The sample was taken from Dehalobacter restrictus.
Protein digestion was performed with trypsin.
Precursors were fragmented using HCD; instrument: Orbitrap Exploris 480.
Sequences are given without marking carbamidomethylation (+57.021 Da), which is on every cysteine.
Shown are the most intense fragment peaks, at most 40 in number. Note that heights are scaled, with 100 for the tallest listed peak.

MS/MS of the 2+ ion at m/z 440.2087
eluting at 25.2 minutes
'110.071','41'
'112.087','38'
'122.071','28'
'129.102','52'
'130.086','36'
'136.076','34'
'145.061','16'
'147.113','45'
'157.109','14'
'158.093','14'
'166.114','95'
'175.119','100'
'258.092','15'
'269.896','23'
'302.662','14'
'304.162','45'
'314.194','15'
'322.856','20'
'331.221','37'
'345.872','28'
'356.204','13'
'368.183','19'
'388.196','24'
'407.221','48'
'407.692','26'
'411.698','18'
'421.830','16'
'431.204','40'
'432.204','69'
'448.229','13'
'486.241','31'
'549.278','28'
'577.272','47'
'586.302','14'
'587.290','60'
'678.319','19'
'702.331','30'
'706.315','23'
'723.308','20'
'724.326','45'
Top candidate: GSMTGDRR
Confidence: 0.99
PTMs: none
Elemental formula: C32H58N14O13S
Calculated mass: 878.4028 Da
Error: -0.0 ppm
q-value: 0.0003
Species: Dehalobacter restrictus
Residues whose order the peaks leave open: T4-D6
Peak identities:
immonium R-NH3 112.09
b2 145.06
y1-H2O 157.11
y1-NH3 158.09
y1 175.12
b3-H2O 258.09
y5++ 302.66
y2-NH3 314.19
y2 331.22
y6++ 368.18
y7++ 411.70
prec-H2O++ 431.20
y4-NH3 486.24
y5-H2O 586.30
y5-NH3 587.29